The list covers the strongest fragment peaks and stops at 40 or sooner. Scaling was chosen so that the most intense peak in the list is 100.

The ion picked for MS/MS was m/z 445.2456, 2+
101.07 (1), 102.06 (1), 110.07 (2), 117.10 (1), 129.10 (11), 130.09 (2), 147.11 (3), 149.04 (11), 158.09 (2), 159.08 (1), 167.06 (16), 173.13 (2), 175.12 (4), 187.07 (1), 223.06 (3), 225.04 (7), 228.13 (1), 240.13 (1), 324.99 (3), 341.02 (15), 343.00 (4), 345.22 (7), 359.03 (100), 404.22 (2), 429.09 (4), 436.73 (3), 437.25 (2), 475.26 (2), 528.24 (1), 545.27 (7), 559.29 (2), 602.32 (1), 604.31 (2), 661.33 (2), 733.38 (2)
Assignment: RATTDLGR (0.90)
Calculated mass: 888.4777 Da
Bonds covered: 3 of 7
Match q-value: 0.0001
Protein's organism: Mus musculus
Order taken from the database: A2-D5, L6-G7
Peak assignments: y3 345.22 | b5 545.27 | y1 175.12 | precursor-NH3++ 436.73 | y1-NH3 158.09 | y7 733.38 | b5-NH3 528.24

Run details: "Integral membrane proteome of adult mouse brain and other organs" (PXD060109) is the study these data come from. The sample comes from Mus musculus. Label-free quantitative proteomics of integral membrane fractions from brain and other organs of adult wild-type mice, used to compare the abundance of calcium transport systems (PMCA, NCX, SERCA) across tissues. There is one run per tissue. Recorded for this sample: genotype: wild type; material: spleen; extract: integral membrane fraction (carbonate-extracted); time: adult. Digest: trypsin.